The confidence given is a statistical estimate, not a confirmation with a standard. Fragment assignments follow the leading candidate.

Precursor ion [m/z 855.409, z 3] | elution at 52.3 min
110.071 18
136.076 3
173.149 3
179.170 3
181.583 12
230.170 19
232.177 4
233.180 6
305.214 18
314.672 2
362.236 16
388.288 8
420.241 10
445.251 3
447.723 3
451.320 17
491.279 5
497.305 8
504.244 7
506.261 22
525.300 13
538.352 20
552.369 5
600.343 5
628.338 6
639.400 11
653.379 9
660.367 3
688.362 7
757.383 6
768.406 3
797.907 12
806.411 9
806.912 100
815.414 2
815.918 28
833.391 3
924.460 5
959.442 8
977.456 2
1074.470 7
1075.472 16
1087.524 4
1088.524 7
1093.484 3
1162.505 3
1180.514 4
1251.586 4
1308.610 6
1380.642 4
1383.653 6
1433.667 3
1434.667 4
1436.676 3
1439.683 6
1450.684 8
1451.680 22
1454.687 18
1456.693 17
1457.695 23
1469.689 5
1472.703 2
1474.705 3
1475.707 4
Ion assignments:
mz,ion
451.320,y1 +K(+304.21)
552.369,y2 +T
639.400,y3 +S
420.241,b1 +(+304.21)-D
491.279,b2 +A
628.338,b3 +H
314.672,b3^2
1469.689,b10
1451.680,b10-18
600.343,a3
110.071,immonium H
136.076,immonium Y
305.214,cleaved tag
Proposed peptides:
1. (+304.21)-DAHM(+15.99)NSLHENY(+79.97)NVSTK(+304.21) (0.80)
2. (+304.21)-DAHM(+15.99)NS(+79.97)LHENYNVSTK(+304.21) (0.15)
Too few site-determining ions to place the modification firmly.

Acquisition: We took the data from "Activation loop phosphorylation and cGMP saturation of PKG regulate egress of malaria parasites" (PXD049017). Species of origin: Plasmodium falciparum 3D7. Digestion protease: trypsin. Acquired on Orbitrap Eclipse with HCD.